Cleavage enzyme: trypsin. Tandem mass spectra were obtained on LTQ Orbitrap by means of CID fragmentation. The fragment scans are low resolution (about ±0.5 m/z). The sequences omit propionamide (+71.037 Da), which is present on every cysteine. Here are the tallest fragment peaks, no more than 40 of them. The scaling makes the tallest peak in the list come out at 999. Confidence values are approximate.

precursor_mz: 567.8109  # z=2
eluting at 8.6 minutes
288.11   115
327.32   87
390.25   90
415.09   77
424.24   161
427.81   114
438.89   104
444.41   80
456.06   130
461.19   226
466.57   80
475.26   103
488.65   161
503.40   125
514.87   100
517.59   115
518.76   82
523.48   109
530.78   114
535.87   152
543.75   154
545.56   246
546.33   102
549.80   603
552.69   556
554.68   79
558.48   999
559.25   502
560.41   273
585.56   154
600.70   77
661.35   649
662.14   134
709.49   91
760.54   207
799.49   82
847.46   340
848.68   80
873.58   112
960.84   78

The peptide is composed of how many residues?
It contains 11 residues.

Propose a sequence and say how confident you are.
TGESVTVASKR
Probability correct: 0.99

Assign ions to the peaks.
288.11: b3+
390.25: y3+
415.09: y8-H2O++
424.24: y8++
461.19: y4+
488.65: y9++
558.48: precursor-H2O++
661.35: y6+
760.54: y7+
847.46: y8+

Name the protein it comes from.
HU family DNA-binding protein (Defa_02500, A0ABQ0E542), residues 65 to 75.

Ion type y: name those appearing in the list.
y3, y4, y6, y7, y8 and y9.

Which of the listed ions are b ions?
b3.